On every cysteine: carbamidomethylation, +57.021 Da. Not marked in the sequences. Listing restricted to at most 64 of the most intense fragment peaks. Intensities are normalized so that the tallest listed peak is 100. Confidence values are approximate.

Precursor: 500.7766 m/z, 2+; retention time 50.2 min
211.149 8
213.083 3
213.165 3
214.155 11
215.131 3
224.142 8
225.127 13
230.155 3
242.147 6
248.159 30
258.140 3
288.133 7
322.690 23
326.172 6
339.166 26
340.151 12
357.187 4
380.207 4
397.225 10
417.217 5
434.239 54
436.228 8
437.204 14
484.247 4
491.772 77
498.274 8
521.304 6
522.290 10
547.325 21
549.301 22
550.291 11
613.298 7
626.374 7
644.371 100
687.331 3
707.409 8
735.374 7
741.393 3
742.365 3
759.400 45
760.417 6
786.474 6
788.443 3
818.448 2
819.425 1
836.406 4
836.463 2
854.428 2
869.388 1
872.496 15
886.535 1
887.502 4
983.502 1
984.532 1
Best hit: QLDPIWTK (prob. 99%)
Modifications: none; Elemental formula: C47H73N11O13; Theoretical neutral mass: 999.5389 Da; Error: -0.3 ppm; Explained intensity: 81%; Cleavages seen: 7 of 7; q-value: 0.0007; Observed mass: 999.539 Da
Fragment matches: {"214.155": "a2", "224.142": "b2-18", "225.127": "b2-17", "242.147": "b2", "248.159": "y2", "288.133": "int(WT)", "322.690": "y5^2", "326.172": "int(LDP)", "339.166": "b3-18", "340.151": "b3-17", "380.207": "y6^2", "417.217": "y3-17", "434.239": "y3", "437.204": "b4-17", "491.772": "prec-18^2", "547.325": "y4", "549.301": "b5-18", "550.291": "b5-17", "626.374": "y5-18", "644.371": "y5", "735.374": "b6-18", "741.393": "y6-18", "742.365": "y6-17", "759.400": "y6", "854.428": "b7", "872.496": "y7"}

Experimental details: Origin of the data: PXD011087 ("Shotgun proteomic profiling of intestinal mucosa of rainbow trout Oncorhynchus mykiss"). This one is from Oncorhynchus mykiss. Sample conditions: material: posterior intestinal mucosa; treatment: Yersinia ruckeri biotype 2 (A7959-11) bath exposure; time: 3 days post exposure; extract: FASP tryptic digest. Proteolysis: trypsin. Tandem mass spectra were obtained on TripleTOF 5600.